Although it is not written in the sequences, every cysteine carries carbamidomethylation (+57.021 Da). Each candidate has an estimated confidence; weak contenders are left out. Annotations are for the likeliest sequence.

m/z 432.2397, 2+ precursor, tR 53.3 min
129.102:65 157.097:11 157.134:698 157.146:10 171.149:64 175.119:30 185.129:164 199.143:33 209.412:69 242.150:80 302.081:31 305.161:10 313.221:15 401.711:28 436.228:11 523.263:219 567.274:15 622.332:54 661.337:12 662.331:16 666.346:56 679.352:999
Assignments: 129.102 -> internal GV-CO, 157.097 -> internal GV, 157.134 -> a2, 175.119 -> y1, 185.129 -> b2, 242.150 -> b3, 305.161 -> y2-NH3, 436.228 -> y3, 523.263 -> y4, 622.332 -> y5, 661.337 -> y6-H2O, 662.331 -> y6-NH3, 679.352 -> y6
Candidate peptides:
* AIGVSNFR (99%)
Calculated monoisotopic mass: 862.4661 Da | Precursor mass error: -1.5 ppm | Cleavages seen: 5 of 7 | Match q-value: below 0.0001 | Measured neutral mass: 862.465 Da

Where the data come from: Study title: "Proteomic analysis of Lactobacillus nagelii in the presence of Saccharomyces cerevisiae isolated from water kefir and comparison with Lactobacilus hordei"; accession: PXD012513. The protease used was trypsin. The spectra come from Q Exactive HF, and fragmentation was by HCD.